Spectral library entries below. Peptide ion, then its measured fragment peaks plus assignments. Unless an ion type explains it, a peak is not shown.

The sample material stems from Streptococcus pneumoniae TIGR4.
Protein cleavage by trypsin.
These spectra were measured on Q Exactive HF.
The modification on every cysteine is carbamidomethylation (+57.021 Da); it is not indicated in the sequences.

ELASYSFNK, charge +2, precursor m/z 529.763
<pre>
(84.044, 19) <immonium E-H2O>
(86.097, 77) <immonium L/I>
(102.056, 21) <a1>
(129.103, 41) <y1-H2O>
(130.088, 16) <y1-NH3>
(136.076, 54) <immonium Y>
(159.077, 19) <internal AS>
(215.139, 100) <a2>
(243.134, 24) <b2>
(261.155, 41) <y2>
(408.225, 26) <y3>
(495.257, 35) <y4>
</pre>
Match confidence: 0.95

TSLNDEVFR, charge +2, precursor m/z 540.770
<pre>
(86.096, 100) <immonium L/I>
(87.056, 5) <immonium N>
(102.056, 6) <immonium E>
(120.081, 9) <immonium F>
(161.093, 40) <a2>
(171.076, 9) <b2-H2O>
(173.127, 20) <internal SL-CO>
(175.119, 27) <y1>
(189.086, 23) <b2>
(201.124, 9) <internal SL>
(284.162, 12) <b3-H2O>
(322.187, 15) <y2>
(344.147, 4) <internal DEV>
(359.120, 4) <internal NDE>
(421.255, 20) <y3>
(550.296, 30) <y4>
(665.322, 20) <y5>
(762.330, 8) <y6-NH3>
(779.370, 37) <y6>
(892.441, 15) <y7>
</pre>
Match confidence: 0.99